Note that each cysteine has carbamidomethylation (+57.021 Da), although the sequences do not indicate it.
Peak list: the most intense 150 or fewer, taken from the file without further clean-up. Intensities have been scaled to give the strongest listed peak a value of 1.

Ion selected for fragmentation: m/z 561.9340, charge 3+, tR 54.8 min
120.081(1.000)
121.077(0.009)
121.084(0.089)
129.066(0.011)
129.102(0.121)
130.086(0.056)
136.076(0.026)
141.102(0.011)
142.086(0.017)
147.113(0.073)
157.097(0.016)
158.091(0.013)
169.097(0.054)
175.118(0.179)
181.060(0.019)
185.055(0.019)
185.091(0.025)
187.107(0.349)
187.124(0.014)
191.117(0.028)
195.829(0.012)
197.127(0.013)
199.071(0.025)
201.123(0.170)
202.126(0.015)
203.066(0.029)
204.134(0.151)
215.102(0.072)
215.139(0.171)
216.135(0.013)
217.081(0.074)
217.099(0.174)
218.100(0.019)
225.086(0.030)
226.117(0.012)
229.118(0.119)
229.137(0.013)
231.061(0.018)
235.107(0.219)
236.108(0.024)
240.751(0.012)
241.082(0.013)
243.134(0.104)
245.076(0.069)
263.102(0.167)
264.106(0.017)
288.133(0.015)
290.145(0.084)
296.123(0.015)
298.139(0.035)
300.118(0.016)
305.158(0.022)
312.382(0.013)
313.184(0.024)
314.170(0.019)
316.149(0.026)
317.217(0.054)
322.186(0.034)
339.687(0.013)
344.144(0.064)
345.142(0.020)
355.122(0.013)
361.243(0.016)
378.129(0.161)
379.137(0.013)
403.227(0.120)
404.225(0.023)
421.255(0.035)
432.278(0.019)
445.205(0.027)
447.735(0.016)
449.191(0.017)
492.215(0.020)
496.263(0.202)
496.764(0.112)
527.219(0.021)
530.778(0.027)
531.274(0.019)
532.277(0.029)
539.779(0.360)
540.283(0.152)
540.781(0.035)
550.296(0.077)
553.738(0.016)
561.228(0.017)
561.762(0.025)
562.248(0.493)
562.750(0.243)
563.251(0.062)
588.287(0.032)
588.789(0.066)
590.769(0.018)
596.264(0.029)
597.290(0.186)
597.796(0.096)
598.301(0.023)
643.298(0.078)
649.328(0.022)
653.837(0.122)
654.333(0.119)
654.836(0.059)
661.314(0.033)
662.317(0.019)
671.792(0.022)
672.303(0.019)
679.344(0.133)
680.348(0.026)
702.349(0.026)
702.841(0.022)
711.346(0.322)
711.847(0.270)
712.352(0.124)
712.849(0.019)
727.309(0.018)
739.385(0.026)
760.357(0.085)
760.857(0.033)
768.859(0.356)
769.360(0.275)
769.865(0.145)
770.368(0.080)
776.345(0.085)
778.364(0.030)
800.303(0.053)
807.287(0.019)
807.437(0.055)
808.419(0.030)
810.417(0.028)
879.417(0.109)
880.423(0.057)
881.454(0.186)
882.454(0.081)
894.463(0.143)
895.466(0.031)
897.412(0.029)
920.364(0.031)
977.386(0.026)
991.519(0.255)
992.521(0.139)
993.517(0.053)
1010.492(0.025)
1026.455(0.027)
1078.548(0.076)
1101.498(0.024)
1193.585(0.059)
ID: FDDLDSPSKEEVFR (confidence 0.99)
Monoisotopic mass: 1682.7788 Da | Explained intensity: 62% | Backbone bonds with an ion: 13 of 13 | Source protein: Oxygen-dependent coproporphyrinogen-III oxidase, mitochondrial (CPOX, P36551) | Residues: 339-352 | Precursor neutral mass: 1682.780 Da | Residues whose order the peaks leave open: none
Peak identities: 120.081 (immonium F) | 121.084 (immonium F M+1) | 157.097 (int. SP-CO) | 158.091 (y1-NH3) | 175.118 (y1) | 185.055 (int. DS-H2O) | 185.091 (int. SP) | 201.123 (int. DL-CO) | 202.126 (int. DL-CO M+1) | 203.066 (int. DS) | 216.135 (int. SK) | 229.118 (int. DL) | 231.061 (int. DD) | 235.107 (a2) | 236.108 (a2 M+1) | 263.102 (b2) | 264.106 (b2 M+1) | 298.139 (int. LDS-H2O) | 300.118 (int. DSP) | 305.158 (y2-NH3) | 313.184 (int. PSK) | 316.149 (int. LDS) | 322.186 (y2) | 344.144 (int. DDL) | 378.129 (b3) | 379.137 (b3 M+1) | 404.225 (y6^2) | 421.255 (y3) | 447.735 (y7^2) | 496.263 (y8^2) | 496.764 (y8^2 M+1) | 530.778 (y9-H2O^2) | 531.274 (y9-H2O^2 M+1) | 539.779 (y9^2) | 540.283 (y9^2 M+1) | 540.781 (y9^2 M+2) | 550.296 (y4) | 588.287 (y10-H2O^2) | 597.290 (y10^2) | 597.796 (y10^2 M+1) | 598.301 (y10^2 M+2) | 653.837 (y11^2) | 654.333 (y11^2 M+1) | 654.836 (y11^2 M+2) | 679.344 (y5) | 680.348 (y5 M+1) | 702.349 (y12-H2O^2) | 702.841 (y12-NH3^2) | 711.346 (y12^2) | 711.847 (y12^2 M+1) | 712.352 (y12^2 M+2) | 712.849 (y12^2 M+3) | 760.357 (y13-NH3^2) | 760.857 (y13-NH3^2 M+1) | 768.859 (y13^2) | 769.360 (y13^2 M+1) | 769.865 (y13^2 M+2) | 770.368 (y13^2 M+3) | 807.437 (y6) | 894.463 (y7) | 895.466 (y7 M+1) | 991.519 (y8) | 992.521 (y8 M+1) | 993.517 (y8 M+2) | 1078.548 (y9) | 1193.585 (y10)

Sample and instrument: Taxon: Homo sapiens. Sample details: strain: K562; treatment: none (nuclear proteome); extract: nuclear extract, FASP digest; method: label-free, SAX fractionation; fraction: SAX pH 3. Which fragmentation method? HCD.